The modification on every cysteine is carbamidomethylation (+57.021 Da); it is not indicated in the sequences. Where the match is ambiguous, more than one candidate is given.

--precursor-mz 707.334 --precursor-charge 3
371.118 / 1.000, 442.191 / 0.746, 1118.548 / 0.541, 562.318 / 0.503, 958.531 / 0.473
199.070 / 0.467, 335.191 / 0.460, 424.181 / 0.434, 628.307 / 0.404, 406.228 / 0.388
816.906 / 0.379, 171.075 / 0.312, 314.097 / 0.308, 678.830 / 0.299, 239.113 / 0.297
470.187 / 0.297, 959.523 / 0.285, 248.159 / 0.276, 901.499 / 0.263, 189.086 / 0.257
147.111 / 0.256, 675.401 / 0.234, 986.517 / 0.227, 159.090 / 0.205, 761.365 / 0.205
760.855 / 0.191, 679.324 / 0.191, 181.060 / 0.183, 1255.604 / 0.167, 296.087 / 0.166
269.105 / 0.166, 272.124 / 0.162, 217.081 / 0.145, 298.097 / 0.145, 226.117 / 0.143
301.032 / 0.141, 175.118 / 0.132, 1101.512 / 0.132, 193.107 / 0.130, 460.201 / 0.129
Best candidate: ESDGVLYTHCGPEIGVASTK (99%)
PTMs: only the fixed ones
Chemical formula: C90H142N24O33S
Theoretical neutral mass: 2118.9892 Da
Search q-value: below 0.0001
Source protein: Glutamine--fructose-6-phosphate aminotransferase [isomerizing] (glmS, A0A0K2GGT3)
Identified fragments: 147.11 [y1]; 189.09 [a2]; 199.07 [b2-H2O]; 217.08 [b2]; 239.11 [int. TH]; 248.16 [y2]; 272.12 [int. DGV]; 298.10 [int. HC]; 314.10 [b3-H2O]; 335.19 [y3]; 371.12 [b4-H2O]; 406.23 [y4]; 470.19 [b5-H2O]; 562.32 [y6]; 628.31 [y12++]; 675.40 [y7]; 678.83 [y13++]; 816.91 [y15++]; 901.50 [y9]; 1101.51 [y11-NH3]; 1118.55 [y11]; 1255.60 [y12]

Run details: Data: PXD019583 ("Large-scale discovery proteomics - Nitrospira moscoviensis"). The sample comes from Nitrospira moscoviensis. Soluble proteins: bead/sonication lysis, TCA precipitation, urea, DTT/IAM, trypsin, high pH RP fractionation (8 fractions). Membranes: French press, ultracentrifugation, DDM solubilisation, LysC/trypsin/chymotrypsin digests, Oasis HLB. Nano-LC DDA on Q Exactive Plus, duplicate injections. Recorded for this sample: run type: fraction series; strain: M-1; genome: NZ_CP011801.1; material: cells; medium: NOB mineral salts medium with nitrite; setting: membrane bioreactor, steady state; extract: soluble protein fraction, high pH reversed-phase fractionated; fraction: high pH fraction 8. The proteins had been digested by trypsin.